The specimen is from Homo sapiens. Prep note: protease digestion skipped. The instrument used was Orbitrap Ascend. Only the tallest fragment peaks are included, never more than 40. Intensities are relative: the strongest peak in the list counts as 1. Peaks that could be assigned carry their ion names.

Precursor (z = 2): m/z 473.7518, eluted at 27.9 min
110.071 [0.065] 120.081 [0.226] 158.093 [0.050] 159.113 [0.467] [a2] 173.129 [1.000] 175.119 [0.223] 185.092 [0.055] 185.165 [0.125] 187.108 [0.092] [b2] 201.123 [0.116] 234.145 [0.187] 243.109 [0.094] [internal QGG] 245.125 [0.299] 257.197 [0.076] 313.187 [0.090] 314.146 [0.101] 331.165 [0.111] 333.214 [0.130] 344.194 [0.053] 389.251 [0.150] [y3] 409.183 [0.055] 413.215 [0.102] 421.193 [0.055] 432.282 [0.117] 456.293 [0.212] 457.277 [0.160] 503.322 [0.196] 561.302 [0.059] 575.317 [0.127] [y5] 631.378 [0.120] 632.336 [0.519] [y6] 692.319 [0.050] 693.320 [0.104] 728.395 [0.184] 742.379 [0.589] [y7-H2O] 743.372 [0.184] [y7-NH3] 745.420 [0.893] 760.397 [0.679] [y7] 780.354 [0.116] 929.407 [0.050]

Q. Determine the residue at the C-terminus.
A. L/I, that is, leucine or isoleucine.

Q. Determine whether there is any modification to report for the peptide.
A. Modifications to report: none.

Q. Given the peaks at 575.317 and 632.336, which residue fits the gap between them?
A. The residue matching the gap of 57.019 is glycine (G), residue mass 57.021.

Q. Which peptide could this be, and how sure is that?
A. SVQGGETRI, probability 0.99

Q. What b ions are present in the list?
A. b2.

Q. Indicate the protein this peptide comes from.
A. E3 ubiquitin-protein ligase RNF14 (RNF14, Q9UBS8), residues 30 to 38.